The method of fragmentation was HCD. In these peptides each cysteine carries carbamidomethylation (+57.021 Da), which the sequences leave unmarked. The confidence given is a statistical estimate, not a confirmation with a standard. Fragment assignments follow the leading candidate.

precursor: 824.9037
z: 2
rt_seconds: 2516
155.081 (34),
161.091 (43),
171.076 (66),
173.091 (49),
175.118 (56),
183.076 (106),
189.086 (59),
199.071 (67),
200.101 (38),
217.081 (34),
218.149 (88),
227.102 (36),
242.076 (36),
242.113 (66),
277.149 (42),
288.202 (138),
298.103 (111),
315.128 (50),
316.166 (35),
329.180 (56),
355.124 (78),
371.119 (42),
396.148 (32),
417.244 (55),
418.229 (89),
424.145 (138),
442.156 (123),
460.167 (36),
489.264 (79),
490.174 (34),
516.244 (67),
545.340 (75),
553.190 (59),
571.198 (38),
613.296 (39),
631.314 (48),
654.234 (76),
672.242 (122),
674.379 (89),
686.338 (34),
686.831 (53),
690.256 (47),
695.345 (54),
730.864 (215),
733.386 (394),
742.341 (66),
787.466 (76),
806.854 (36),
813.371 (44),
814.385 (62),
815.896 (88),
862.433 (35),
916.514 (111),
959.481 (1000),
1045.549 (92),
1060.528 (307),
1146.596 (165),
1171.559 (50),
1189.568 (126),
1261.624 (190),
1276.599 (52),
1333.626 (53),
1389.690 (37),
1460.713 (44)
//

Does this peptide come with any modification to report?
Negative.

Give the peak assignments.
y1 +R	175.118
y2 +I	288.202
y3 +E	417.244
y4 +K	545.340
y5 +E	674.379
y6 +L	787.466
y7 +E	916.514
y8 +E	1045.549
y9 +T	1146.596
y10 +D	1261.624
y10^2	631.314
y11 +Q	1389.690
y11^2	695.345
y12 +A	1460.713
y12^2	730.864
b2 +ST	189.086
y11-H2O^2	686.338
y11-NH3^2	686.831
b2-H2O	171.076
b3-H2O	242.113
a2	161.091
parent-H2O^2	815.896
int. AQD	315.128

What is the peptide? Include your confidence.
STAQDTEELEKEIR
Estimated confidence: high
Other contenders: none

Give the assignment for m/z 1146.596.
The peak at m/z 1146.596 is assigned to y9, which represents the last 9 residues (TEELEKEIR), charge 1+.